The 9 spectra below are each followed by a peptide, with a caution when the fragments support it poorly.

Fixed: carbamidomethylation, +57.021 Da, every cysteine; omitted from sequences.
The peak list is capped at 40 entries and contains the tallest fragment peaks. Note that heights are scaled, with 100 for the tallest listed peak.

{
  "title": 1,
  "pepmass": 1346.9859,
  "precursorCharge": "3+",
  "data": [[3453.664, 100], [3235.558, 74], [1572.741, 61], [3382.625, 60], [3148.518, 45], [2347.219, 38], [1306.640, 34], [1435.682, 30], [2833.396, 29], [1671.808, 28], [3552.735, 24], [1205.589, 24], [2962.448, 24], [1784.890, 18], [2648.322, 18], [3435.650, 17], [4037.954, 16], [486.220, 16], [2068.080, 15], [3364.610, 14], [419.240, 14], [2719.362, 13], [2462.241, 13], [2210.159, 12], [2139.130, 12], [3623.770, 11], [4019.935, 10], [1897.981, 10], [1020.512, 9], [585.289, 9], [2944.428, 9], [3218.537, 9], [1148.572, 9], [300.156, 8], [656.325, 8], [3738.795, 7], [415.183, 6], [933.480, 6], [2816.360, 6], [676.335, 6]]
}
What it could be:
1. GELDAVAFSWENAWDHAAGLLLVHETGGASGTVAGEPFR picked at isotope +1 (0.99)
Explained peaks: 300.156 b3+; 415.183 b4+; 419.240 y3+; 486.220 b5+; 585.289 b6+; 656.325 b7+; 676.335 y6+; 933.480 y9+; 1020.512 y10+; 1148.572 y12+; 1306.640 y14+; 1435.682 y15+; 1572.741 y16+; 1671.808 y17+; 1784.890 y18+; 1897.981 y19+; 2068.080 y21+; 2139.130 y22+; 2210.159 y23+; 2347.219 y24+; 2462.241 y25+; 2648.322 y26+; 2719.362 y27+; 2944.428 y29-H2O+; 2962.448 y29+; 3148.518 y30+; 3218.537 y31-NH3+; 3235.558 y31+; 3364.610 y32-H2O+; 3382.625 y32+; 3435.650 y33-H2O+; 3453.664 y33+; 3552.735 y34+; 3623.770 y35+; 3738.795 y36+; 4037.954 prec+

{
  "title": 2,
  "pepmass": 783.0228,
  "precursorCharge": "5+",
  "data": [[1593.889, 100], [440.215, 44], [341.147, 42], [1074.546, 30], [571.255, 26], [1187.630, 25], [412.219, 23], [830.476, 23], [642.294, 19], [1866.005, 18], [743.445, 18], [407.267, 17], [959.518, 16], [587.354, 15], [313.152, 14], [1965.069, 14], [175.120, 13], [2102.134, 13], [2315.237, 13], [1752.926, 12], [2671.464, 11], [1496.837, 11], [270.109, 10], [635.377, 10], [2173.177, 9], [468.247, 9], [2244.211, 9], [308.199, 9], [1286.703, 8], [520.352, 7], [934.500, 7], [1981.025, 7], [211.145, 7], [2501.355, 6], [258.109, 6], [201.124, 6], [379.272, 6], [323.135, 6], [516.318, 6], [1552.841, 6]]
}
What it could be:
1. GVAN[+0.9840]ADLTAELALGLSVAAAHVLAEAGTFEGHRPVAVVGR (0.50)
2. GVANADLTAELALGLSVAAAHVLAEAGTFEGHRPVAVVGR picked at isotope +1 (0.40)
Explained peaks, taking the likeliest candidate: 175.120 y1+; 258.109 internal AN[+0.9840]A; 1552.841 y15+; 1752.926 y17+; 1866.005 y18+; 1965.069 y19+; 2102.134 y20+; 2173.177 y21+; 2244.211 y22+; 2315.237 y23+; 2501.355 y25+; 2671.464 y27+

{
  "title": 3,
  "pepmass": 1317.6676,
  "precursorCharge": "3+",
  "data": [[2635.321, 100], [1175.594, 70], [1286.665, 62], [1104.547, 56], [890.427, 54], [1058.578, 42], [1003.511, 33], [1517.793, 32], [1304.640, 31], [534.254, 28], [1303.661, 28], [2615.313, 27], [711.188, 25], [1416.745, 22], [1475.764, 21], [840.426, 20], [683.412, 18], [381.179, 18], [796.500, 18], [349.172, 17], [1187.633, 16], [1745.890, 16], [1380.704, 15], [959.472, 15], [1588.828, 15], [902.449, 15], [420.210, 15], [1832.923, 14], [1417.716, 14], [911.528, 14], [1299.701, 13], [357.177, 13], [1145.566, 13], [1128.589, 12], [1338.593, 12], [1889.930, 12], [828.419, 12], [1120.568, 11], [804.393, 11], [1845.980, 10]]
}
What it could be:
1. KVEVQVLDFEVGDSVTVTDGPFATLQATINEINADSK picked at isotope +1 (0.99)
Explained peaks: 349.172 y3+; 357.177 internal EVQ; 420.210 y4+; 534.254 y5+; 683.412 b6+; 796.500 b7+; 890.427 y8+; 911.528 b8+; 1003.511 y9+; 1058.578 b9+; 1104.547 y10+; 1175.594 y11+; 1187.633 b10+; 1286.665 b11+; 1303.661 y12+; 1416.745 y13+; 1517.793 y14+; 1588.828 y15+; 1745.890 b16+; 1832.923 y17+; 1889.930 y18+

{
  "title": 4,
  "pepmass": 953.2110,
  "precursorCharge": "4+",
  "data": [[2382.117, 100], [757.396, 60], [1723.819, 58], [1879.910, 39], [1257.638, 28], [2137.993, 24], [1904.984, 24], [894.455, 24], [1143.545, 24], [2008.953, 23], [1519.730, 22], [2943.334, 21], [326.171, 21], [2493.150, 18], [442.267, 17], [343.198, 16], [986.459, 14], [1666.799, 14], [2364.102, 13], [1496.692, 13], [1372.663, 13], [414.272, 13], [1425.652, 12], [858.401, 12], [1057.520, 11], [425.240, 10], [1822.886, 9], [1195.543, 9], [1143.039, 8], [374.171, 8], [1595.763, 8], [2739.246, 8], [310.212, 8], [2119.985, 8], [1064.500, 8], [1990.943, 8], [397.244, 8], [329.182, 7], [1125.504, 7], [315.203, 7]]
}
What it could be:
1. TALGVPEVVGFNDQPFEEGVGFFDLSYHPENNKR picked at isotope +1 (0.98)
Explained peaks: 315.203 a4+; 326.171 internal VPE; 343.198 b4+; 374.171 internal PFE; 414.272 a5+; 425.240 internal VPEV; 442.267 b5+; 757.396 y6+; 894.455 y7+; 1057.520 y8+; 1143.039 y19++; 1143.545 y19++ isotope; 1257.638 y10+; 1372.663 y11+; 1519.730 y12+; 1666.799 y13+; 1723.819 y14+; 1822.886 y15+; 1879.910 y16+; 1990.943 y17-H2O+; 2008.953 y17+; 2119.985 y18-H2O+; 2137.993 y18+; 2364.102 y20-H2O+; 2382.117 y20+; 2493.150 y21-NH3+; 2739.246 y23+; 2943.334 y25+

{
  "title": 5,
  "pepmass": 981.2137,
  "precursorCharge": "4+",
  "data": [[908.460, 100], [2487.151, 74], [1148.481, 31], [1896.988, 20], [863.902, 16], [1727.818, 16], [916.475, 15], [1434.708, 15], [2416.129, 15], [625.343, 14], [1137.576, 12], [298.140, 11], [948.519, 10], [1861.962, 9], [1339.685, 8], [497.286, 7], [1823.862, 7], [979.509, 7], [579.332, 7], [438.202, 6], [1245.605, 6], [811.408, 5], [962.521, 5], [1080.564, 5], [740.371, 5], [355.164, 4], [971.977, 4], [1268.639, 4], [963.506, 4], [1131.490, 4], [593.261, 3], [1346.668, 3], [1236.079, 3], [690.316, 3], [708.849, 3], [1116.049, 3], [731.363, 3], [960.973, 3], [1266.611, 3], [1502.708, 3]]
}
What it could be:
1. KPDNGPPPDDDPRPVEPPPPDADAPAEGTAPADGAPAGPR picked at isotope +1 (0.90)
Explained peaks: 298.140 internal PAE; 355.164 internal ADAP; 438.202 b4-NH3+; 497.286 y5+; 579.332 internal PRPVE; 593.261 internal PPPDAD; 625.343 y7+; 708.849 y16-H2O++; 740.371 y8+; 811.408 y9+; 863.902 b16++; 908.460 y10+; 960.973 b18++; 979.509 y11+; 1080.564 y12+; 1137.576 y13+; 1148.481 b11+; 1266.611 y14+; 1434.708 y16+; 1823.862 b17+; 2416.129 b23+; 2487.151 b24+

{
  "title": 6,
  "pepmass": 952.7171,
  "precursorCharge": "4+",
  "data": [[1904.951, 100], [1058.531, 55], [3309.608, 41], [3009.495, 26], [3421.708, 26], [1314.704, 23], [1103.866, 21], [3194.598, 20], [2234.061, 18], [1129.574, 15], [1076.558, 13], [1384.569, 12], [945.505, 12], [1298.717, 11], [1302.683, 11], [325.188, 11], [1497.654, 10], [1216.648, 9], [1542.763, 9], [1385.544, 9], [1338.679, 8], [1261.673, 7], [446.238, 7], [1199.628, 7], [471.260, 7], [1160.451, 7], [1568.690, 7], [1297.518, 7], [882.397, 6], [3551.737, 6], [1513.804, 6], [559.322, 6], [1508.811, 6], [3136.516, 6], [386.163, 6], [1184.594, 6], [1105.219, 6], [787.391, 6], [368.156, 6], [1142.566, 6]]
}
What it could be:
1. GAGAELN[+0.9840]GQPLRPGSPAPGAVLEVAISHYDFTDDEQK (0.85)
Explained peaks: 325.188 internal PGAV; 368.156 y6++; 386.163 b5+; 882.397 y7+; 1103.866 y31+++; 1160.451 y9+; 1184.594 y33+++; 1297.518 y10+; 1302.683 b14-NH3+; 1384.569 y11+; 1497.654 y12+; 1568.690 y13+; 2234.061 y20+; 3009.495 y28+; 3194.598 y30+; 3309.608 y31+; 3551.737 y33+

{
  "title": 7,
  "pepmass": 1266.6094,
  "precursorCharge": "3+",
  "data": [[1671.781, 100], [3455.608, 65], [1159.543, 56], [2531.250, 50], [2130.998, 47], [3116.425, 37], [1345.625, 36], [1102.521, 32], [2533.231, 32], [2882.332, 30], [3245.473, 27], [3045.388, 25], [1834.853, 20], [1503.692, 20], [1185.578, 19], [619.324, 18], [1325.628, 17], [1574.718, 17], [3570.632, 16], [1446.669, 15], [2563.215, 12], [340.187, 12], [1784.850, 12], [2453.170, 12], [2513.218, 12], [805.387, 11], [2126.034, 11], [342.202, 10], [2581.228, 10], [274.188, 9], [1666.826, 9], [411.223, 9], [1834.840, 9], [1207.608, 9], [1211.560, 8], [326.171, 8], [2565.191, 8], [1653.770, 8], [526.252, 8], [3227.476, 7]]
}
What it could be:
1. ILDPIEAYWDQHGKPAQYPAGTWGPAEADEMLAR picked at isotope +1 (0.99)
Explained peaks: 326.171 internal LDP; 340.187 internal PIE; 342.202 b3+; 411.223 internal PIEA; 619.324 y5+; 805.387 y7+; 1102.521 y10+; 1159.543 y11+; 1345.625 y12+; 1446.669 y13+; 1503.692 y14+; 1574.718 y15+; 1653.770 y16-H2O+; 1666.826 b14+; 1671.781 y16+; 1834.840 y17+; 2126.034 b18+; 2130.998 y20+; 2453.170 y23+; 2563.215 y24-H2O+; 2581.228 y24+; 2882.332 y26+; 3045.388 y27+; 3116.425 y28+; 3227.476 y29-H2O+; 3245.473 y29+; 3455.608 y31+; 3570.632 y32+

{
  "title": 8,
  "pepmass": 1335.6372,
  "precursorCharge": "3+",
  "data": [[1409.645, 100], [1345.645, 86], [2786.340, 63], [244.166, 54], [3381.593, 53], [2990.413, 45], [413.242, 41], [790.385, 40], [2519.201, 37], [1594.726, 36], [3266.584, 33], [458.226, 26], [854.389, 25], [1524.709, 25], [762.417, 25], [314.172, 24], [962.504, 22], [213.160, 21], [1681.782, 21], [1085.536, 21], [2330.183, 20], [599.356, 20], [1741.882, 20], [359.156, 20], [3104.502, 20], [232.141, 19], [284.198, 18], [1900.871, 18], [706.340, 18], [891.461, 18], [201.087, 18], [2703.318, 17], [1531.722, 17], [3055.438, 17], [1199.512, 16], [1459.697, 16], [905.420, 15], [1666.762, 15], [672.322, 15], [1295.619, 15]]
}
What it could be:
1. VTEQVDYLTADEEDRFLIAQANAPLTEDM[+15.9949]QFAEGR picked at isotope +3 (0.60)
Explained peaks: 232.141 y2+; 359.156 internal TEQ; 458.226 b4+; 672.322 b6+; 790.385 y7-CH4SO+; 854.389 y7+; 905.420 y8-CH4SO+; 1199.512 y10+; 1345.645 b24++; 1409.645 y12+; 1594.726 y14+; 2330.183 y21-CH4SO+; 2703.318 y24-CH4SO+; 2786.340 b25-NH3+; 2990.413 y27-CH4SO+; 3266.584 y29-CH4SO+; 3381.593 y30-CH4SO+

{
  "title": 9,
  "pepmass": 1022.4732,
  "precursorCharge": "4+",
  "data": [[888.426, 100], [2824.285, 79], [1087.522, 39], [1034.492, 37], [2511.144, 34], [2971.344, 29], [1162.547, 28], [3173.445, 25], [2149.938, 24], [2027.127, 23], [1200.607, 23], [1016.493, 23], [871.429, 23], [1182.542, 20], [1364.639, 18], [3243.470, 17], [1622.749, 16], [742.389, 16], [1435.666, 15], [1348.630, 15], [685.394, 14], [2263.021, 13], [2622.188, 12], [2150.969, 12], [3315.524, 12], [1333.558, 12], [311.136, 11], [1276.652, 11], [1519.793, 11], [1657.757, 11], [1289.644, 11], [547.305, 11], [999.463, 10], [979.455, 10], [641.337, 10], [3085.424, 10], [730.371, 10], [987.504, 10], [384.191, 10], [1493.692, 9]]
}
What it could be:
1. GSISGIEQAASNFGQQFTLGHCTASTSWQYETHEVTR picked at isotope +1 (0.90)
Explained peaks: 384.191 b5-H2O+; 641.337 y5+; 742.389 y6+; 871.429 y7+; 1016.493 y8-H2O+; 1034.492 y8+; 1162.547 y9+; 1182.542 y20++; 1348.630 y10+; 1435.666 y11+; 1657.757 y29++; 2149.938 y18+; 2150.969 y18+ isotope; 2263.021 y19+; 2511.144 y21+; 2622.188 y22-NH3+; 2824.285 y24+; 2971.344 y25+; 3085.424 y26+; 3243.470 y28+

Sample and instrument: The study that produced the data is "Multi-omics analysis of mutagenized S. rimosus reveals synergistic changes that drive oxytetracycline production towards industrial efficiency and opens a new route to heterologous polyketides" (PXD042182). Sample species: Streptomyces rimosus subsp. rimosus. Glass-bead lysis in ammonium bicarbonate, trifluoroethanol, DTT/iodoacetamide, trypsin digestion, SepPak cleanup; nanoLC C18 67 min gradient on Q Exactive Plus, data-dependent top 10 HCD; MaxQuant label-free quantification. Cleaved with trypsin. Fragment peaks have been charge-reduced to 1+ wherever their charge could be determined.